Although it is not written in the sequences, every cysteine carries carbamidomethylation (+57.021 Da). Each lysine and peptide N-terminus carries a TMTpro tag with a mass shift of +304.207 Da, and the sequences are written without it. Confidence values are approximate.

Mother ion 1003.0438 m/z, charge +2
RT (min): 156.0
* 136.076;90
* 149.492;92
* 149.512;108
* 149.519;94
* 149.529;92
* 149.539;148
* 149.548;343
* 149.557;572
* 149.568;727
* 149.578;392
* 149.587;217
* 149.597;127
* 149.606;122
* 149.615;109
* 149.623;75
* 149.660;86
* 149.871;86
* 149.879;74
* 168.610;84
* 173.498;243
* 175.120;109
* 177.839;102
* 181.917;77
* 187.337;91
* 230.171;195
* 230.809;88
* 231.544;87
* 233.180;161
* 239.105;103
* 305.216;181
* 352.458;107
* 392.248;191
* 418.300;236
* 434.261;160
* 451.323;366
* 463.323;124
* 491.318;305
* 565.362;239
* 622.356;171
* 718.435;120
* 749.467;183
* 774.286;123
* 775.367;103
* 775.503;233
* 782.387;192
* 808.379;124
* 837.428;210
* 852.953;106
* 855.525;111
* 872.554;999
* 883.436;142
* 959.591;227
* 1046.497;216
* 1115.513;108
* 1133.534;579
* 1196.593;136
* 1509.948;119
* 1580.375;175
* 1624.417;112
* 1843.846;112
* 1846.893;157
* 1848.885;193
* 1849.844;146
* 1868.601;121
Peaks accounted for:
y1	451.323
y2	565.362
y4	775.503
y5	872.554
y6	959.591
b1	392.248
b2	491.318
b3	622.356
b4	782.387
b5	883.436
b6	1046.497
b7	1133.534
y5-NH3	855.525
b7-H2O	1115.513
a2	463.323
immonium Y	136.076
whole tag	305.216
Best candidate: SVMCTYSPPLNK (confidence 99%)
PTMs: only the fixed ones | Calculated mass: 2004.0670 Da | Mass error: +3.0 ppm | Bonds covered: 10 of 11 | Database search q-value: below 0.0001 | Neutral mass: 2004.073 Da | Order not shown by the fragments: P9-L10

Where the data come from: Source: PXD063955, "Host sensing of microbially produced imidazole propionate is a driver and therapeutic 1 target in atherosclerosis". Sample: Mus musculus. The peptides result from digestion with trypsin. Acquisition details: instrument Orbitrap Fusion, fragmentation HCD.